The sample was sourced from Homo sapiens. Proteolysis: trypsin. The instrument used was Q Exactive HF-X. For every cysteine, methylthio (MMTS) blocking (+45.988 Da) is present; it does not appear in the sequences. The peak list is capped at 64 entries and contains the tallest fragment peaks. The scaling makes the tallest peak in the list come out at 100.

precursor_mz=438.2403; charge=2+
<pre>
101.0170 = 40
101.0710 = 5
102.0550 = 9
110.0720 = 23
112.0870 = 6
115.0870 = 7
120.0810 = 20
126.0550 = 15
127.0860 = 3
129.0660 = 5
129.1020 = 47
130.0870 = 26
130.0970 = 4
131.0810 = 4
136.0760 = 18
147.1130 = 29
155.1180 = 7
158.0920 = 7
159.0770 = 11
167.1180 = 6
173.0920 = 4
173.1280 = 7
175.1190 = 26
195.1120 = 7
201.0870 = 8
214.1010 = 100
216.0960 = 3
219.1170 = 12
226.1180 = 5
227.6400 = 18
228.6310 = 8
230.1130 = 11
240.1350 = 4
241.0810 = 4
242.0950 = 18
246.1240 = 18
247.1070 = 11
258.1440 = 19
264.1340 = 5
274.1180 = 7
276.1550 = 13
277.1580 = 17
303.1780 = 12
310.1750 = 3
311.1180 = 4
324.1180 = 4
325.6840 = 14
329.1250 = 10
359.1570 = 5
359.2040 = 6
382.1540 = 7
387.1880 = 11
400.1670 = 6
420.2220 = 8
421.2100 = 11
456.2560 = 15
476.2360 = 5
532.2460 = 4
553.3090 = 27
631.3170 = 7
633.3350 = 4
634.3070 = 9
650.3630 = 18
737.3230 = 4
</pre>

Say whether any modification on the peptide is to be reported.
No, there is none to report.

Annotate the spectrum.
175.1190	y1
359.2040	y3
456.2560	y4
228.6310	y4²⁺
553.3090	y5
277.1580	y5²⁺
650.3630	y6
325.6840	y6²⁺
129.0660	b2
226.1180	b3
420.2220	b5
158.0920	y1-NH3
633.3350	y6-NH3
101.0710	a2
112.0870	immonium R-NH3

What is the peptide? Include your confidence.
{"GAPPPPPSR": "99%"}

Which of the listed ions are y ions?
y1, y3, y4, y5 and y6.

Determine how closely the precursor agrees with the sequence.
The theoretical m/z is 438.2403, which gives an error of -0.1 ppm.